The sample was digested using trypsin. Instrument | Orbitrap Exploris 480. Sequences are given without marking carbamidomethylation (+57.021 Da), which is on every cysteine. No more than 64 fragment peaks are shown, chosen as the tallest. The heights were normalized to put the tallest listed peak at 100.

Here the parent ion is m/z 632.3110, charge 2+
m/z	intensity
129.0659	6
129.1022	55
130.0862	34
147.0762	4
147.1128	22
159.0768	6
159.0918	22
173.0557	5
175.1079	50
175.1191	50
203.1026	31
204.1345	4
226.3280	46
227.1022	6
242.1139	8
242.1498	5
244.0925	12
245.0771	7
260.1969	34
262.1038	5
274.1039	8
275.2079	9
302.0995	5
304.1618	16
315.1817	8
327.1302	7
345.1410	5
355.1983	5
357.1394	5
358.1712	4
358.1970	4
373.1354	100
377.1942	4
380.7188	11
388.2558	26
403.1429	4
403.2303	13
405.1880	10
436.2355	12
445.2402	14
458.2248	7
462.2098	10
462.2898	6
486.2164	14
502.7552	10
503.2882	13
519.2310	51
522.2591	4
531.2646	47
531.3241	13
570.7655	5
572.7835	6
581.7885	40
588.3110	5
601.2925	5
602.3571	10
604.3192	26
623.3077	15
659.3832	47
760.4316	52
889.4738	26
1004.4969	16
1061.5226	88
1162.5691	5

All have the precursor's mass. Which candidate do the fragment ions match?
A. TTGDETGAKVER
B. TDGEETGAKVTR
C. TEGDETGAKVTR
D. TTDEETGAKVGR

Option A.

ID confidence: 0.99
Assigned peaks:
internal GA 129.0659
internal TG 159.0768
internal GD 173.0557
a2 175.1079
y1 175.1191
b2 203.1026
b3-H2O 242.1139
internal DE 245.0771
internal TGD 274.1039
internal GDE 302.0995
y2 304.1618
b4-H2O 357.1394
y7++ 380.7188
internal TGDE 403.1429
y3 403.2303
y8-H2O++ 436.2355
y8++ 445.2402
y9++ 502.7552
y10-H2O++ 522.2591
y10++ 531.2646
y4 531.3241
y11-H2O++ 572.7835
y11++ 581.7885
y5 602.3571
precursor-H2O++ 623.3077
y6 659.3832
y7 760.4316
y8 889.4738
y9 1004.4969
y10 1061.5226
y11 1162.5691